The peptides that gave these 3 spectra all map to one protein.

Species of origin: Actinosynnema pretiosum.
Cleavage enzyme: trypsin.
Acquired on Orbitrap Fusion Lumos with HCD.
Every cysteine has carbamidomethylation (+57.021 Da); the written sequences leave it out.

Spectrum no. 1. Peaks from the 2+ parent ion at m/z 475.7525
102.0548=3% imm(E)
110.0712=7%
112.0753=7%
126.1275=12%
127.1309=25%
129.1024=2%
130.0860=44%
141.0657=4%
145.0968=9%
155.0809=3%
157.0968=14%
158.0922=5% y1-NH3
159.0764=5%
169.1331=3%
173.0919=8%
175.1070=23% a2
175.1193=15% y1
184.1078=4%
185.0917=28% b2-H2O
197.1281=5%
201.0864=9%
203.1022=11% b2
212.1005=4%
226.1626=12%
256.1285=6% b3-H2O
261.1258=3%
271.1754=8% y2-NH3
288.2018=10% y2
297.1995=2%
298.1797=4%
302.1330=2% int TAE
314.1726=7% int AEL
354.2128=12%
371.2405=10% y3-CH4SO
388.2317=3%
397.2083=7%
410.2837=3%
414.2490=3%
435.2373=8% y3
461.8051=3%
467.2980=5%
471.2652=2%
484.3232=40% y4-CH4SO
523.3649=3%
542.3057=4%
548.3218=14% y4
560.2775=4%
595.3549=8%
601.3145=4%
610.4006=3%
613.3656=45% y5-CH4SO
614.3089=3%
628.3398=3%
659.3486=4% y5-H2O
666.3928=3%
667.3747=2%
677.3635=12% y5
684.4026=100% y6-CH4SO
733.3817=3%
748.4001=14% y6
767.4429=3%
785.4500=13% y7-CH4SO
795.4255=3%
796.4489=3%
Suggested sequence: TTAELM[Oxidation]IR - 0.99

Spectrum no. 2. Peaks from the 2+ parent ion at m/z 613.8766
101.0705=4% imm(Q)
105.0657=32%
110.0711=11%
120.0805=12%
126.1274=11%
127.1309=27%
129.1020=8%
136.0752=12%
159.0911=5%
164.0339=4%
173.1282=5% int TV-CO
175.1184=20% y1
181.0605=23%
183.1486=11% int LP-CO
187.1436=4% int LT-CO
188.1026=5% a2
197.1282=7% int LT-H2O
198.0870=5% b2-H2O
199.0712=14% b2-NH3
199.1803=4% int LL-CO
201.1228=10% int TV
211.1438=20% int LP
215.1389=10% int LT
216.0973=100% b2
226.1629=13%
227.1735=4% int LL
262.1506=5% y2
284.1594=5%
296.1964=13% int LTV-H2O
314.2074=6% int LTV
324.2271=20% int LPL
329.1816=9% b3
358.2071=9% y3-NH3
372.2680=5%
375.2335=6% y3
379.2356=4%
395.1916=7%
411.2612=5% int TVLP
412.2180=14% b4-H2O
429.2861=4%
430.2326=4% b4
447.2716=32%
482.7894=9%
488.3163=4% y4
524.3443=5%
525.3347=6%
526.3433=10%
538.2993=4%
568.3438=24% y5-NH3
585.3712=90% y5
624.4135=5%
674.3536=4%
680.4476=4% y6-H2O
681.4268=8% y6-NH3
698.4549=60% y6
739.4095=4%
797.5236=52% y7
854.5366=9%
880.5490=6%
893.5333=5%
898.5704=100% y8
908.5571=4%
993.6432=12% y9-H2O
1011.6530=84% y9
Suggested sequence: SQLTVLPLLSR - 0.99

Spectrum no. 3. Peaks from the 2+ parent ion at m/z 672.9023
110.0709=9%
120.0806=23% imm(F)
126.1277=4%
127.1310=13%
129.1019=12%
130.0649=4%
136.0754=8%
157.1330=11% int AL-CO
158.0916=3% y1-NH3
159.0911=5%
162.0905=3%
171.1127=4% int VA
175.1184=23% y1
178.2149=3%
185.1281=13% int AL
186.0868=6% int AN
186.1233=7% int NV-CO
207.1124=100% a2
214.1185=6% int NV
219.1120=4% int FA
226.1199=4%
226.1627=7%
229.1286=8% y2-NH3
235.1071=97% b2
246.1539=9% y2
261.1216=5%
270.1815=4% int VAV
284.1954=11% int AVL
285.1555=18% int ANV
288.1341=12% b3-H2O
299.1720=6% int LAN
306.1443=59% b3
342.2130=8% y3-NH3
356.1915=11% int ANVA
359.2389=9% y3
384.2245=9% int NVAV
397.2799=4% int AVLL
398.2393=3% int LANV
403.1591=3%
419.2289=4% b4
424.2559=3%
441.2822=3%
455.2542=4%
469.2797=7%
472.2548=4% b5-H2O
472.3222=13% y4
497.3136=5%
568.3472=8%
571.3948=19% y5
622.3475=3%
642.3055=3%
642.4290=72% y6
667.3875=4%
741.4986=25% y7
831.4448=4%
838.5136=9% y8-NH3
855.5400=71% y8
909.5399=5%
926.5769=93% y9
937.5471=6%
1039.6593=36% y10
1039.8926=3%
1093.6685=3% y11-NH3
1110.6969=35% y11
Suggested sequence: SFALANVAVLLAR - 0.99

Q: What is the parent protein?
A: CobQ/CobB/MinD/ParA nucleotide binding domain-containing protein (KCV87_11975, A0AA45LB16).

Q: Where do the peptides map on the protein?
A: SFALANVAVLLAR (18-30), SQLTVLPLLSR (193-203), TTAELMIR (236-243).

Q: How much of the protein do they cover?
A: Coverage 6% (32/527 residues).